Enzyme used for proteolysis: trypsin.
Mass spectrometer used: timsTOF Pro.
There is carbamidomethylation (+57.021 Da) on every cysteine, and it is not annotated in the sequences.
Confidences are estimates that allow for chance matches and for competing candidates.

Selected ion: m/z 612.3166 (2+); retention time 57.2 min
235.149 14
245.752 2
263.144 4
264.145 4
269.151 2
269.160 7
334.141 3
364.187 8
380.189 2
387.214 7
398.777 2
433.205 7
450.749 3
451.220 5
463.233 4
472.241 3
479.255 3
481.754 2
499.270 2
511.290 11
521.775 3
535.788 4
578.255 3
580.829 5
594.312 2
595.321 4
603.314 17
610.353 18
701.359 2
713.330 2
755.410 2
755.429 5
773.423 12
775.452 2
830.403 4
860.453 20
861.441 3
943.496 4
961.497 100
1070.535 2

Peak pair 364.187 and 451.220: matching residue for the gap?
Subtraction gives 87.033, which matches the residue mass of serine (S) (87.032).

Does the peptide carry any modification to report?
No, none to report.

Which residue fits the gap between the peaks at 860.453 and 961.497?
A gap of 101.044 fits threonine (T), residue mass 101.048.

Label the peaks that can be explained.
- y2 +HL, 269.160
- y4 +LE, 511.290
- y5 +V, 610.353
- y6 +Y, 773.423
- y6++, 387.214
- y7 +S, 860.453
- y8 +T, 961.497
- b2 +YV, 263.144
- b3 +T, 364.187
- b4 +S, 451.220
- y3-H2O, 380.189
- y6-H2O, 755.410
- y8-H2O, 943.496
- y8-H2O++, 472.241
- y9-H2O++, 521.775
- b4-H2O, 433.205
- p-H2O++, 603.314

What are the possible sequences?
YVTSYVLEHL [near certain, 99%]

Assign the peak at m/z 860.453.
The ion at m/z 860.453 is y7, corresponding to the last 7 residues (SYVLEHL), charge 1+.

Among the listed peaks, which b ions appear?
b2, b3 and b4.